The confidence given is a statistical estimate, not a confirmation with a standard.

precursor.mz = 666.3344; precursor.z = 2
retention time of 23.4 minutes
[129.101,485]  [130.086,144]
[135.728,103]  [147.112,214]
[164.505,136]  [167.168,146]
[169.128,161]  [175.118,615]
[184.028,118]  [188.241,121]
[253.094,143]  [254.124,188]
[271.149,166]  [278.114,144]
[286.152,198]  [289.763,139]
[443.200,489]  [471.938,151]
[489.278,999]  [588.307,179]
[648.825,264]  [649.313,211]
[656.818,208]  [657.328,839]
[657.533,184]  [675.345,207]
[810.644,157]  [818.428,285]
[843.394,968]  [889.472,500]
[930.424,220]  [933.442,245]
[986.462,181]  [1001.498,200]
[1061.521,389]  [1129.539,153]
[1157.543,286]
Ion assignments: y1 175.118; b2-NH3 254.124; b2 271.149; y2-NH3 286.152; b4 443.200; y4 489.278; b6 657.328; y6 675.345; b8 843.394; y8 889.472; b9 930.424; y10 1061.521; b11 1157.543
Peptide: NRGDLTADSVQR, 99%
Elemental formula: C52H90N20O21 | Mass error: -3.5 ppm | Explained intensity: 58% | Bonds covered: 6 of 11 | From protein: Guided entry of tail-anchored proteins factor CAMLG (CAMLG, P49069) | Residues: 135-146 | Organism: Homo sapiens | Neutral mass: 1330.654 Da | Order not shown by the fragments: N1-R2, G3-D4, L5-T6, A7-D8, V10-Q11

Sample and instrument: The sample originates from Homo sapiens. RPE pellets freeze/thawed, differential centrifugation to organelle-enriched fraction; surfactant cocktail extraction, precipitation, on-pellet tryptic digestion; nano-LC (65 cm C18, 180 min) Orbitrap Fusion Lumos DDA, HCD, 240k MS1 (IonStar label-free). Conditions of this sample: material: retinal pigment epithelium, organelle-enriched fraction; clinical group: early AMD (Minnesota Grading System stage 2). Protein cleavage by trypsin. Which instrument? Orbitrap Fusion Lumos.